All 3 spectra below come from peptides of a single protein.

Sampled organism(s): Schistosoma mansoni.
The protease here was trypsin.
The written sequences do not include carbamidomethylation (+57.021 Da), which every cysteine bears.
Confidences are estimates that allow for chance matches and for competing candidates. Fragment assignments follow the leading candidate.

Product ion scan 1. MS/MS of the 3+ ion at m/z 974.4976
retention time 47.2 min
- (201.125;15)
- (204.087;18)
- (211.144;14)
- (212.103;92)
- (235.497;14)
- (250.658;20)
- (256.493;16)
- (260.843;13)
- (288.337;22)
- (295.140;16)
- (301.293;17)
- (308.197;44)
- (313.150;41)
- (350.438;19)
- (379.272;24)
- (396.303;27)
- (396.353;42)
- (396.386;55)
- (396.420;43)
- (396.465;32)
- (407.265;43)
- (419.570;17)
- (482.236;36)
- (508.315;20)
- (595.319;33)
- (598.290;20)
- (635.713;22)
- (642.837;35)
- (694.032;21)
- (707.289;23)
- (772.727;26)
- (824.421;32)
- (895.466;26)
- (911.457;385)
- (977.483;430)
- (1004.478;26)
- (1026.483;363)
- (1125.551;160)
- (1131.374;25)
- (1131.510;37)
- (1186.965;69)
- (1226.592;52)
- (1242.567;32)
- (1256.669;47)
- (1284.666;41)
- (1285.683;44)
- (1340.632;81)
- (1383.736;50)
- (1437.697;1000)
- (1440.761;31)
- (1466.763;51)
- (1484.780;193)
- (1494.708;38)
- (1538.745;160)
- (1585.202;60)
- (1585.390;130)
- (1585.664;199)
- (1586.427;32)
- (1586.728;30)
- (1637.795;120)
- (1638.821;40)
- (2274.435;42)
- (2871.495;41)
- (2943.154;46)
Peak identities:
m/z 201.125: internal VT
m/z 211.144: internal PI
m/z 212.103: internal PN
m/z 295.140: internal TPN-H2O
m/z 308.197: internal PPI
m/z 313.150: internal TPN
m/z 407.265: internal PPIV
m/z 482.236: y4
m/z 508.315: internal PPIVT
m/z 595.319: y5
m/z 598.290: b5
m/z 642.837: b12(2+)
m/z 824.421: y7
m/z 911.457: y8
m/z 977.483: b9
m/z 1026.483: y9
m/z 1125.551: y10
m/z 1226.592: y11
m/z 1256.669: a12
m/z 1284.666: b12
m/z 1340.632: y12
m/z 1383.736: b13
m/z 1437.697: y13
m/z 1466.763: b14-H2O
m/z 1484.780: b14
m/z 1538.745: y14
m/z 1637.795: y15
Putative peptide: [Gln->pyro-Glu]-QSDKRPAPNPPIVTPNTVDSTQISGYR
Confidence in the match: near certain

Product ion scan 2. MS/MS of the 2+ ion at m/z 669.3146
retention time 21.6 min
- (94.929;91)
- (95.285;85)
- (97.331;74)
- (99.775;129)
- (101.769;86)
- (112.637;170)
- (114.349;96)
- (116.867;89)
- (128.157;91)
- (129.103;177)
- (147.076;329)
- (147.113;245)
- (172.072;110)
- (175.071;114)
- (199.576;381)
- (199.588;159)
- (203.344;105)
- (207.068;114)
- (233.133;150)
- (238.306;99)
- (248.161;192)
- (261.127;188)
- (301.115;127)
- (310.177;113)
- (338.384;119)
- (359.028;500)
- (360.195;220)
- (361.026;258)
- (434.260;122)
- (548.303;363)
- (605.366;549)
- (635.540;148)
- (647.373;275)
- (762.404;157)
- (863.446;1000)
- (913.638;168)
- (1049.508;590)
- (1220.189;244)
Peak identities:
m/z 129.103: y1-H2O
m/z 147.076: a2
m/z 147.113: y1
m/z 172.072: internal NG
m/z 175.071: b2
m/z 248.161: y2
m/z 301.115: internal NGE
m/z 434.260: y4
m/z 548.303: y5
m/z 647.373: y6
m/z 762.404: y7
m/z 863.446: y8
m/z 1049.508: y10
Putative peptide: SSNGETDVNSVTK
Confidence in the match: near certain

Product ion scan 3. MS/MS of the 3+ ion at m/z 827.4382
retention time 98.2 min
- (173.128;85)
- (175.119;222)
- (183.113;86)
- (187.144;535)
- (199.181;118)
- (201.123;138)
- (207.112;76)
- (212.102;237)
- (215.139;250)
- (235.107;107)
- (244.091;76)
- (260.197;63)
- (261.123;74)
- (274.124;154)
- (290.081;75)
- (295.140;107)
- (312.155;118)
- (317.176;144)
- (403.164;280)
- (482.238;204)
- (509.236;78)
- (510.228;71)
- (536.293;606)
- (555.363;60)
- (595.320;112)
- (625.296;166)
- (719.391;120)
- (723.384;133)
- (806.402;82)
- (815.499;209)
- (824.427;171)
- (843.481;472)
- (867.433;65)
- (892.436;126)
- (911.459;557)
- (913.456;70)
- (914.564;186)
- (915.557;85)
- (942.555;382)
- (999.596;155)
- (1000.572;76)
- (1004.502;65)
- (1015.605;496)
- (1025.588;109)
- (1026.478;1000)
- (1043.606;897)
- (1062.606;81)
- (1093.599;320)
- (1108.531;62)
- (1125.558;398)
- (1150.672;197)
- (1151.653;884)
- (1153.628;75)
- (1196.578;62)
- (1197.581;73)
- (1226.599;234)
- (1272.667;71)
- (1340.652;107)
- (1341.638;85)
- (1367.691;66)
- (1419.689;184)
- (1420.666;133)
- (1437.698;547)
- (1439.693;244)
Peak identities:
m/z 173.128: internal VT-CO
m/z 175.119: y1
m/z 183.113: internal VT-H2O
m/z 201.123: internal VT
m/z 212.102: internal PN
m/z 317.176: b6(2+)
m/z 482.238: y4
m/z 536.293: b5
m/z 595.320: y5
m/z 719.391: b14-NH3(2+)
m/z 723.384: y6
m/z 824.427: y7
m/z 843.481: b8
m/z 867.433: y16-NH3(2+)
m/z 911.459: y8
m/z 914.564: a9
m/z 942.555: b9
m/z 1015.605: a10
m/z 1025.588: b10-H2O
m/z 1026.478: y9
m/z 1043.606: b10
m/z 1108.531: y10-NH3
m/z 1125.558: y10
m/z 1226.599: y11
m/z 1340.652: y12
m/z 1419.689: y13-H2O
m/z 1420.666: y13-NH3
m/z 1437.698: y13
Putative peptide: RPAPNPPIVTPNTVDSTQISGYR
Confidence in the match: near certain

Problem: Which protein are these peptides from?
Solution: Serine/threonine-protein phosphatase (A0A3Q0KL25).

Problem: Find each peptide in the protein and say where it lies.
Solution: QSDKRPAPNPPIVTPNTVDSTQISGYR (498-524), RPAPNPPIVTPNTVDSTQISGYR (502-524), SSNGETDVNSVTK (553-565).

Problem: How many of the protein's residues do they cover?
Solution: 7% (40 of 599 residues).